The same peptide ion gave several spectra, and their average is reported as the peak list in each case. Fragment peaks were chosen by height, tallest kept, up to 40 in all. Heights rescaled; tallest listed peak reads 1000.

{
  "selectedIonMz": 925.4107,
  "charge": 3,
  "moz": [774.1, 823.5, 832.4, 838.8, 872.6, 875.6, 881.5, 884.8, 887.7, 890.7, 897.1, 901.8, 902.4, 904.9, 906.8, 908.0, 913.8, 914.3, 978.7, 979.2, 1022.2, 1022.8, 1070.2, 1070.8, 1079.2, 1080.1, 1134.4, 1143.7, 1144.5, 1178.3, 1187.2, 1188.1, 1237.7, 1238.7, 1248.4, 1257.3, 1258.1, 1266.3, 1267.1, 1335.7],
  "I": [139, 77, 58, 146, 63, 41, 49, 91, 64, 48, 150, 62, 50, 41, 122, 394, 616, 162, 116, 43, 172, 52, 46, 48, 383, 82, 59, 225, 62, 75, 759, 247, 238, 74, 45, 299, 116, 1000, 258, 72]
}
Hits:
1. NEGTSENSYFVSLEEAQDHAQQYK	highly likely
Mods: none
Molecular formula: C118H172N32O46
Explained intensity: 52%
Cleavages seen: 10 of 23
Fragment annotation:
774.1  y13++
823.5  y14++
897.1  y15++
978.7  y16++
1022.2  y17++
1079.2  y18++
1143.7  y19++
1187.2  y20++
1237.7  y21++
1257.3  y22-H2O++
1266.3  y22++

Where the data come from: Sample origin: Schizosaccharomyces pombe. Dissociation method: CID. Low-resolution MS/MS; allow 0.5 m/z on fragment masses.